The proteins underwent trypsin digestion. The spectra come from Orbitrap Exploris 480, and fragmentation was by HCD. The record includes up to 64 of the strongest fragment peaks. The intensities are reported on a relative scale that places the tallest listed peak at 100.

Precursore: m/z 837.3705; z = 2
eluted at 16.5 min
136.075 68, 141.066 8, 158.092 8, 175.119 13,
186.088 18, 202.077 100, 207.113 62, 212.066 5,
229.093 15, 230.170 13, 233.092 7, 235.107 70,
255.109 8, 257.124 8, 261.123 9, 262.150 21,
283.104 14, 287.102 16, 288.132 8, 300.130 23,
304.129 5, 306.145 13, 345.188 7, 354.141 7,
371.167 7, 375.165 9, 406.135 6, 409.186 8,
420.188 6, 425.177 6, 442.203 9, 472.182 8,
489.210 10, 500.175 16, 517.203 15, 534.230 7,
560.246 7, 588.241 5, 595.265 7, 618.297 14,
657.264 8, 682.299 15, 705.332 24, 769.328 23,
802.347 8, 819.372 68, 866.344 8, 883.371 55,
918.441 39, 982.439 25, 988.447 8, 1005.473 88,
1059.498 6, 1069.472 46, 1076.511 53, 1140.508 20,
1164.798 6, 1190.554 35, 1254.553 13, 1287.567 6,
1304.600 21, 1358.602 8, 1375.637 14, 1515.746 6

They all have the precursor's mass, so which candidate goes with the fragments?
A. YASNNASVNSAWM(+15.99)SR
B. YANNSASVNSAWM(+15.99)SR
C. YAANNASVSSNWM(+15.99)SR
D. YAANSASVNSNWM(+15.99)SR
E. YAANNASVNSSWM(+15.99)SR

(E)

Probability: 0.95
Ion assignments: 136.075: Imm-Y; 158.092: y1-NH3; 175.119: y1; 186.088: int AN; 207.113: a2; 229.093: int NN; 235.107: b2; 257.124: int AAN; 262.150: y2; 288.132: b3-H2O; 300.130: int ANN; 306.145: b3; 345.188: y3-CH4SO; 371.167: int AANN; 409.186: y3; 420.188: b4; 517.203: b5-NH3; 534.230: b5; 588.241: b6-NH3; 595.265: y4; 618.297: y5-CH4SO; 682.299: y5; 705.332: y6-CH4SO; 769.328: y6; 819.372: y7-CH4SO; 866.344: y7-NH3; 883.371: y7; 918.441: y8-CH4SO; 982.439: y8; 1005.473: y9-CH4SO; 1069.472: y9; 1076.511: y10-CH4SO; 1140.508: y10; 1190.554: y11-CH4SO; 1254.553: y11; 1304.600: y12-CH4SO; 1375.637: y13-CH4SO